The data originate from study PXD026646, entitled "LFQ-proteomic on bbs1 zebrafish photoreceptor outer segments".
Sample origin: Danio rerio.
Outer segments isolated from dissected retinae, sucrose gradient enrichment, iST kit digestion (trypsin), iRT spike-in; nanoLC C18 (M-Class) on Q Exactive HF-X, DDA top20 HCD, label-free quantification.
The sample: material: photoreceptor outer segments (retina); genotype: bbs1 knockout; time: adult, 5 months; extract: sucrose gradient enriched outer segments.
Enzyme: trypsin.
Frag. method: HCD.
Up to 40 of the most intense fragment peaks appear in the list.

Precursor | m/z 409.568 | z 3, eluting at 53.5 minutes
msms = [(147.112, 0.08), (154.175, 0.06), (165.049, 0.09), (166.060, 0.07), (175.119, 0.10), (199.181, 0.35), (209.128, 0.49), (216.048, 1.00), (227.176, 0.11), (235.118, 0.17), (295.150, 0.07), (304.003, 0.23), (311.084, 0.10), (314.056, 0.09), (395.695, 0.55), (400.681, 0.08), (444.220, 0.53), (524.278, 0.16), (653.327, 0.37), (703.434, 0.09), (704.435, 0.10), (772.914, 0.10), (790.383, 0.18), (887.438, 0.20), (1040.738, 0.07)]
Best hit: LLLPHESVYR
Match confidence: confident, 99%
Molecular formula: C57H91N15O15
Matched intensity: 50%
Taxon: Danio rerio
Measured neutral mass: 1225.682 Da
Order not fixed by the main ion series: S7-Y9
Ions assigned:
175.119: y1
199.181: a2
227.176: b2
235.118: int(PH)
395.695: y6^2+
444.220: y7^2+
524.278: y4
653.327: y5
790.383: y6
887.438: y7